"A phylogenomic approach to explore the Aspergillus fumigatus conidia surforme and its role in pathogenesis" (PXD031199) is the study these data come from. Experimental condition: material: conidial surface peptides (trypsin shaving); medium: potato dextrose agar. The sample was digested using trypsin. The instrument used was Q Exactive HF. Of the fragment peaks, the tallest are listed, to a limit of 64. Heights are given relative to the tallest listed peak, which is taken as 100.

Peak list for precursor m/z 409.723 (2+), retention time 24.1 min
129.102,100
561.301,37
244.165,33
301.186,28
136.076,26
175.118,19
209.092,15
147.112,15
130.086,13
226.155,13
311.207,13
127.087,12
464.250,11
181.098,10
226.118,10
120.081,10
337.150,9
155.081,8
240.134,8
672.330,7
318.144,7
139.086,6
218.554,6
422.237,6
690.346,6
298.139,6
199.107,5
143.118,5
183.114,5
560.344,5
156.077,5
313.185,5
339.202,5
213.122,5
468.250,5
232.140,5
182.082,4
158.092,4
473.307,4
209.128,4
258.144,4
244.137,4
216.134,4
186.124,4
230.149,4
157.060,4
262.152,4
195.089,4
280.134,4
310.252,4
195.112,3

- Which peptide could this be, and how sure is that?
  KEPYGPK
Posterior probability: 99%
Runners-up: -

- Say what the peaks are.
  [(129.102, "y1-H2O"), (130.086, "y1-NH3"), (136.076, "immonium Y"), (147.112, "y1"), (226.155, "y2-H2O"), (230.149, "a2"), (240.134, "b2-H2O"), (244.165, "y2"), (258.144, "b2"), (301.186, "y3"), (318.144, "internal PYG"), (464.250, "y4"), (561.301, "y5"), (672.330, "b6"), (690.346, "y6")]